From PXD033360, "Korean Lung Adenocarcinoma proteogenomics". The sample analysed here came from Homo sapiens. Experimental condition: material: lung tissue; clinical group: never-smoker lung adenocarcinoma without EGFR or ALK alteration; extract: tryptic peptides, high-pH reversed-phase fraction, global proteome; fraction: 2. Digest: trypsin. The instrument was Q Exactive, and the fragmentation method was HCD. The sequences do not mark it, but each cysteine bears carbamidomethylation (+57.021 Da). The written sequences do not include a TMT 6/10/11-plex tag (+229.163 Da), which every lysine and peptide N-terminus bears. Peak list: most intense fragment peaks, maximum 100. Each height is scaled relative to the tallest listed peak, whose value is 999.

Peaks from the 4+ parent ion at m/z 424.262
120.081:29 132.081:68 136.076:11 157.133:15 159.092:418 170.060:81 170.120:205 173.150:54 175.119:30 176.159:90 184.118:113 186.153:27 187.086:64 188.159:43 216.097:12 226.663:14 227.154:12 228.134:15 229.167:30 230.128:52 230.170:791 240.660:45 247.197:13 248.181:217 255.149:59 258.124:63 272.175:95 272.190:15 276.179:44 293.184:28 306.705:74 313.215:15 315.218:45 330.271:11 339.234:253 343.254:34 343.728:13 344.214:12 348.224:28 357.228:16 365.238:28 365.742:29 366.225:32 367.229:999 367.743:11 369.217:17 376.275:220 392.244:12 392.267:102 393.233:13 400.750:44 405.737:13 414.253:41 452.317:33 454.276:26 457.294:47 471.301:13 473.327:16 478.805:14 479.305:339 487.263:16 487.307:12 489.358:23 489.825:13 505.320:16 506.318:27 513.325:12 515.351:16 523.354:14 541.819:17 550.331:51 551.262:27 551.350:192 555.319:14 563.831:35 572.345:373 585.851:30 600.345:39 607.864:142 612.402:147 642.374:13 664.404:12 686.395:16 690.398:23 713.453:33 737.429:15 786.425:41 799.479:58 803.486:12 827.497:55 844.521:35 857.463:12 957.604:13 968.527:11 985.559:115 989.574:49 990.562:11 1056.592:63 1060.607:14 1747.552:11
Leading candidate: HLAWINTPRK
Est. probability: 99%
Alternative assignments: none
Mods: only the fixed ones
Calculated mass: 1693.0193 Da
Share of listed intensity explained: 66%
Bonds covered: 8 of 9
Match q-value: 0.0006
Observed mass: 1693.019 Da
Peptide ends: one end was not made by the enzyme
Order taken from the database: P8-R9
Explained peaks: immonium W = 159.09, b1++ = 184.12, int NT = 216.10, int IN = 228.13, int AW-CO = 230.13, tag ion = 230.17, b2++ = 240.66, int AW = 258.12, b3++ = 276.18, y3-NH3++ = 306.71, y3++ = 315.22, a1 = 339.23, y4-NH3++ = 357.23, y4++ = 365.74, b1 = 367.23, b4++ = 369.22, y1 = 376.28, y5-NH3++ = 414.25, a2 = 452.32, y6++ = 479.31, y2-NH3 = 515.35, a3 = 523.35, b3 = 551.35, y7-NH3++ = 563.83, y7++ = 572.35, y8++ = 607.86, y3-NH3 = 612.40, y9++ = 664.40, y4-NH3 = 713.45, b4 = 737.43, y5-NH3 = 827.50, y5 = 844.52, y6 = 957.60